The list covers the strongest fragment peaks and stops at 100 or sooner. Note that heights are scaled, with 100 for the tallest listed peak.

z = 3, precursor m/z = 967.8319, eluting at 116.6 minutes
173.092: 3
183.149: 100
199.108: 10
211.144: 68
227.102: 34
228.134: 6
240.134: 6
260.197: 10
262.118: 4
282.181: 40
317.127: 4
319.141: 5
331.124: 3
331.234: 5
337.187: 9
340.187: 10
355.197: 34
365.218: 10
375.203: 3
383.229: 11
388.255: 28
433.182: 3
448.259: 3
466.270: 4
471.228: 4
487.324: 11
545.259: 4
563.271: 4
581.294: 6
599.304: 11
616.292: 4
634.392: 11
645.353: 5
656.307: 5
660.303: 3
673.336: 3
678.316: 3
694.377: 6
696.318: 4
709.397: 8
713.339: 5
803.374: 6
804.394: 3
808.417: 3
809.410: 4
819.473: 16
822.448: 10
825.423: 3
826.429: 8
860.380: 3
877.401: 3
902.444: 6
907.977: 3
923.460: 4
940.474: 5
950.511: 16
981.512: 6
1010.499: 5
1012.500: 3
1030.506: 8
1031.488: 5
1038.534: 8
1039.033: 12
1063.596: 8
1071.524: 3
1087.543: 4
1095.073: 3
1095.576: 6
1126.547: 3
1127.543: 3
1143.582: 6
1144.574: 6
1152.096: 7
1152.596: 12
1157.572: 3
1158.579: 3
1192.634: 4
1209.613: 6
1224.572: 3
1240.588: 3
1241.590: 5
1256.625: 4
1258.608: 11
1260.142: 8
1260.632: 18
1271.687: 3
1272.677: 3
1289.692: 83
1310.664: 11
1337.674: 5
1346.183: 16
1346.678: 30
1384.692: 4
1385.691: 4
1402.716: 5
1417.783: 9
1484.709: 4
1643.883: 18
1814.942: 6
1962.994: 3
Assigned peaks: {"y2 +IK": 260.197, "y3 +A": 331.234, "y4 +G": 388.255, "y5 +V": 487.324, "y6 +F": 634.392, "y8 +GQ": 819.473, "y9 +M": 950.511, "y10 +I": 1063.596, "y11 +E": 1192.634, "y12 +P": 1289.692, "y12++": 645.353, "y13 +K": 1417.783, "y13++": 709.397, "y15 +PE": 1643.883, "y15++": 822.448, "y17 +GN": 1814.942, "y17++": 907.977, "y18++ +F": 981.512, "y19++ +N": 1038.534, "y20++ +L": 1095.073, "y21++ +N": 1152.096, "y22++ +D": 1209.613, "y23++ +T": 1260.142, "y24++ +T": 1310.664, "y25++ +A": 1346.183, "y26++ +L": 1402.716, "b2 +PL": 211.144, "b3 +A": 282.181, "b4 +T": 383.229, "b6 +TD": 599.304, "b7 +N": 713.339, "b8 +L": 826.429, "b9 +N": 940.474, "b10 +F": 1087.543, "b12 +GN": 1258.608, "b14 +PE": 1484.709, "y12-H2O": 1271.687, "y12-NH3": 1272.677, "y21-NH3++": 1143.582, "b4-H2O": 365.218, "b5-H2O": 466.270, "b6-H2O": 581.294, "b7-NH3": 696.318, "b8-H2O": 808.417, "b8-NH3": 809.410, "b11-H2O": 1126.547, "b11-NH3": 1127.543, "b12-H2O": 1240.588, "b12-NH3": 1241.590, "a2": 183.149, "int AT": 173.092, "int PE-CO": 199.108, "int PE": 227.102, "int NL": 228.134, "int NF": 262.118, "int MGQ": 317.127, "int NFG": 319.141, "int TDN": 331.124, "int PEK-H2O": 337.187, "int PEI": 340.187, "int PEK": 355.197, "int LNF": 375.203, "int NFGN": 433.182, "int PEIM": 471.228, "int PEIMGQ": 656.307, "int PEKPEI": 694.377, "y19++ iso1": 1039.033, "y20++ iso1": 1095.576, "y21++ iso1": 1152.596, "y25++ iso1": 1346.678}
First choice: PLATTDNLNFGNPEKPEIMGQFVGAIK, very high
Calculated mass: 2900.4742 Da; Error: -0.1 ppm; Share of listed intensity explained: 87%; Protein: Phosphoribosylformylglycinamidine synthase subunit PurL (purL, Q5LS98); Observed mass: 2900.474 Da; Order taken from the database: G11-N12, P13-E14, G20-Q21, I26-K27

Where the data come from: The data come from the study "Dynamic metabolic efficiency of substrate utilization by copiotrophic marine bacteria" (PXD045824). Organisms in this study: Alteromonas macleodii and Ruegeria pomeroyi DSS-3. Experimental condition: strain: DSS-3; material: cells; medium: acetate. Enzyme used for proteolysis: trypsin. Instrument for these spectra: Orbitrap Fusion.